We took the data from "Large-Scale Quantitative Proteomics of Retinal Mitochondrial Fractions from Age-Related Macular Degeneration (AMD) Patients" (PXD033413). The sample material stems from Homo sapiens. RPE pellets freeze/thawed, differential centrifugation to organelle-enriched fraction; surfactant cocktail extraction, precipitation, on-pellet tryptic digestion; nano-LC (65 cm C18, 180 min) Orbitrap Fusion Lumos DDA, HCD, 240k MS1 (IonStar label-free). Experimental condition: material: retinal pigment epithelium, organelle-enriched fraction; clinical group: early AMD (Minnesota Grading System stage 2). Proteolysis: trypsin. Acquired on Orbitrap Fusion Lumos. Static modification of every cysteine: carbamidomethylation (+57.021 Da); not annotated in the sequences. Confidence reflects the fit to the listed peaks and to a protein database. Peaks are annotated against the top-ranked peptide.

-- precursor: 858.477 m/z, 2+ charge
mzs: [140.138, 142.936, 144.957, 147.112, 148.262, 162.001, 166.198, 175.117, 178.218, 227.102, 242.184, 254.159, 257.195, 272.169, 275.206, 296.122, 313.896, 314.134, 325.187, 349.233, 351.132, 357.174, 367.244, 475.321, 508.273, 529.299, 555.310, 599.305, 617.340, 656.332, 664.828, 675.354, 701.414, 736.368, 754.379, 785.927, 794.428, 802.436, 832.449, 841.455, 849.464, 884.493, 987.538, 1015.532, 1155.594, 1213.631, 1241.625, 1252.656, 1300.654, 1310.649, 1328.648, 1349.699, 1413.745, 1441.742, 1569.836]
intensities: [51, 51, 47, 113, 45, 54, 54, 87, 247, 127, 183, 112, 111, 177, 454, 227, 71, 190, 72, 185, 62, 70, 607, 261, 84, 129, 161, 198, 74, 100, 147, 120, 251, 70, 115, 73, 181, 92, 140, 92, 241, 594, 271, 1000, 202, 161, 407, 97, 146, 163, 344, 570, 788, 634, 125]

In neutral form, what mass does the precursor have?
The calculation (m/z − 1.00728) × 2 returns 1714.939 Da.

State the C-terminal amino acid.
The residue is lysine (K).

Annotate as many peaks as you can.
y1	147.11
y2	275.21
y4	475.32
y6	701.41
y7	832.45
y10	1155.59
y11	1252.66
y12	1349.70
y12²⁺	675.35
b3	367.24
b8	884.49
b9	1015.53
b9²⁺	508.27
b11	1241.63
b12	1328.65
b12²⁺	664.83
b13	1441.74
b14	1569.84
y2-H2O	257.20
b3-H2O	349.23
b12-H2O	1310.65
a9	987.54
a11	1213.63
a12	1300.65
a13	1413.75
p-H2O²⁺	849.46
PE internal	227.10
LK internal	242.18
PR internal	254.16
PES-H2O internal	296.12
PES internal	314.13
PESLK internal	555.31

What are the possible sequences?
LPRPPPPEMPESLKK [99%]